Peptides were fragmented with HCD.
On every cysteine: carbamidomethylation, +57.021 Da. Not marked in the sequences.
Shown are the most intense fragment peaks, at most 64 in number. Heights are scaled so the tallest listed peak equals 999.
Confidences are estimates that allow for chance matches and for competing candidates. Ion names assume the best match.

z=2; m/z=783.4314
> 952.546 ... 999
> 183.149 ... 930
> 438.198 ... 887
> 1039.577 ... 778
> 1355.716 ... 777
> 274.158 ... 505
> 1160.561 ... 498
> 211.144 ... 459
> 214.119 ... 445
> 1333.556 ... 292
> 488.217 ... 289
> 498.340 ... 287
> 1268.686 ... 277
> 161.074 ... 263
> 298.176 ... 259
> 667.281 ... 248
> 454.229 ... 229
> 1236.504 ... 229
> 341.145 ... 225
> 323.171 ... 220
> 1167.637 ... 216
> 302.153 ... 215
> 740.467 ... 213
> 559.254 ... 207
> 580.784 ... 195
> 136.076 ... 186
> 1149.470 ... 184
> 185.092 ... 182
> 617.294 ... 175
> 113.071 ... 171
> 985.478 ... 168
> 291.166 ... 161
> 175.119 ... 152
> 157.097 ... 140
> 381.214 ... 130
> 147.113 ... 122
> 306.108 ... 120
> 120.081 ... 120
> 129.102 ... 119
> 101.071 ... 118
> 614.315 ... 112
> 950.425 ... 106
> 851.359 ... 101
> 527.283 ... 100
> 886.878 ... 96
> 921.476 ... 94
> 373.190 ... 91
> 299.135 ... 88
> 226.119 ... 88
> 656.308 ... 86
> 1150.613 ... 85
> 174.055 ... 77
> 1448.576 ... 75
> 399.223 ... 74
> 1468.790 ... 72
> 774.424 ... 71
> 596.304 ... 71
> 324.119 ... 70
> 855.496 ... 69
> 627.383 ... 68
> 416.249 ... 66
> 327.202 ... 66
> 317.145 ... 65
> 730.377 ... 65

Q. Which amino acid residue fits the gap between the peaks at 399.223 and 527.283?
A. The separation is 128.060, consistent with glutamine (Q) at residue mass 128.059.

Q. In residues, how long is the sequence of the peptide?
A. 14 residues in total.

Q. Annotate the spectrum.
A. 952.546 (y8), 183.149 (a2), 1039.577 (y9), 1355.716 (y12), 211.144 (b2), 498.340 (y4), 1268.686 (y11), 298.176 (b3), 1167.637 (y10), 740.467 (y6), 185.092 (internal SP), 175.119 (y1), 157.097 (internal SP-CO), 381.214 (b4-H2O), 101.071 (imm. Q), 614.315 (b6), 527.283 (b5), 921.476 (b9-H2O), 299.135 (internal STQ-H2O), 1150.613 (y10-NH3), 399.223 (b4), 1468.790 (y13), 774.424 (p-H2O²⁺), 596.304 (b6-H2O), 855.496 (y7), 627.383 (y5), 317.145 (internal STQ)

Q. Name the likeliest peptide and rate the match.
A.
* PISTQSPDLEPILR | 99%

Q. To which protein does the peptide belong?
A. Kininogen-1 (KNG1, P01042), residues 148 to 161.

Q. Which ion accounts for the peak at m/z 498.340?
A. Peak at m/z 498.340, assigned y4: the last 4 residues (PILR), charge 1+.

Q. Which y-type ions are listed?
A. y1, y4, y5, y6, y7, y8, y9, y10, y11, y12 and y13.

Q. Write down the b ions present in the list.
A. b2, b3, b4, b5 and b6.